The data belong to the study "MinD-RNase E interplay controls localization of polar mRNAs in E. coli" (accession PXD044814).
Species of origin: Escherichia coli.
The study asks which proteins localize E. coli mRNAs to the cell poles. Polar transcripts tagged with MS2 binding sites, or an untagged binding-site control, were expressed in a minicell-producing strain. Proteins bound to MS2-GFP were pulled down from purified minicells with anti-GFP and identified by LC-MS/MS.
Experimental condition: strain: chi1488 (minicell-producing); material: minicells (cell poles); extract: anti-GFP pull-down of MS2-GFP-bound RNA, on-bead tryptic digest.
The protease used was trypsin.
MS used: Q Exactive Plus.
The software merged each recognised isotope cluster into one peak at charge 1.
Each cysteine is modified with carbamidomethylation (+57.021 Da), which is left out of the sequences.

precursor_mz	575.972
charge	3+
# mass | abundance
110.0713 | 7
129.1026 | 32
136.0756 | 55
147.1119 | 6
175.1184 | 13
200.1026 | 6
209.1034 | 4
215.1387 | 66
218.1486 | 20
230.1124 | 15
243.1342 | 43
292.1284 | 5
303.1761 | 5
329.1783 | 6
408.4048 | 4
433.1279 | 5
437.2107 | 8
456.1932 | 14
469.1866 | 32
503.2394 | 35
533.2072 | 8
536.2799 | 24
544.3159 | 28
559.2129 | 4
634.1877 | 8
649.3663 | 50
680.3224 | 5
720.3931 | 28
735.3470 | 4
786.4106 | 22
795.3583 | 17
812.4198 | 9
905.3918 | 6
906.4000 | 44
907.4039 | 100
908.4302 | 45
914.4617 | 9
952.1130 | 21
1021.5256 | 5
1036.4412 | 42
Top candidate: HAVEVLYQNQGALQR (confidence 99%)
Monoisotopic mass: 1724.8958 Da | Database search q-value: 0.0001 | Source protein: 3-deoxy-D-manno-octulosonic acid transferase (waaA, P0AC77) | Location: 397-411 | Precursor neutral mass: 1724.894 Da | Stretches of unproven order: H1-A2, V3-E4, N9-Q10, G11-L13
Peak identities:
175.1184: y1
303.1761: y2
544.3159: y5
786.4106: y7
914.4617: y8
209.1034: b2
437.2107: b4
536.2799: b5
649.3663: b6
812.4198: b7
110.0713: immonium H
136.0756: immonium Y